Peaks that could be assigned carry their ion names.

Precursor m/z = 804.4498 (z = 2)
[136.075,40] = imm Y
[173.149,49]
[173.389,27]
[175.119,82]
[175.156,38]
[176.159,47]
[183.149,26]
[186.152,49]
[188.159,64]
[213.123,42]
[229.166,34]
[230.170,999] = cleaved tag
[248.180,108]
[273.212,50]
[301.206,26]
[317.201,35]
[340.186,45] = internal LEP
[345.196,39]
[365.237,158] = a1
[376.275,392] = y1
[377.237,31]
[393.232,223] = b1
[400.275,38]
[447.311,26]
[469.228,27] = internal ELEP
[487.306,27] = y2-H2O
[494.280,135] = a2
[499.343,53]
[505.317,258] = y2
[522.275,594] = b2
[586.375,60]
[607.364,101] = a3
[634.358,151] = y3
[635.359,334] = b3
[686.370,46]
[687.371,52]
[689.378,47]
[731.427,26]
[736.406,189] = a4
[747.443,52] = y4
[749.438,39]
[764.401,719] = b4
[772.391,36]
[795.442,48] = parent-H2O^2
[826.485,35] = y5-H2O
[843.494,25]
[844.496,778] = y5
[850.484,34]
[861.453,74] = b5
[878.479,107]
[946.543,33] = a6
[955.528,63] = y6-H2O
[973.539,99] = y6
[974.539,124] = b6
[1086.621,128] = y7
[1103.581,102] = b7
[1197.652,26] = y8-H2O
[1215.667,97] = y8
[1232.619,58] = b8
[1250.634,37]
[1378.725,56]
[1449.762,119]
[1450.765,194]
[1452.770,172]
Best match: [+229.1629]-YELEPLEEK[+229.1629]
Probability: 99%
Other possibilities: none close
Precursor error: -0.6 ppm
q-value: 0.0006
Protein match: Calcium uniporter protein, mitochondrial (MCU, Q8IQ70)
Residues: 211-219
Taxon: Drosophila melanogaster
Measured neutral mass: 1606.885 Da

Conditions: Origin (species): Drosophila melanogaster. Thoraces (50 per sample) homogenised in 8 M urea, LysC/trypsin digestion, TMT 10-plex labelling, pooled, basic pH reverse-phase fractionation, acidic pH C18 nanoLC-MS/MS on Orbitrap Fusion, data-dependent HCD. Recorded for this sample: run type: fraction series; strain: w1118; material: thorax (skeletal muscle), male; mixed conditions: age 1 week and 8 weeks; fraction: 3. Protease: trypsin. Mass spectrometer Orbitrap Fusion, fragmentation HCD.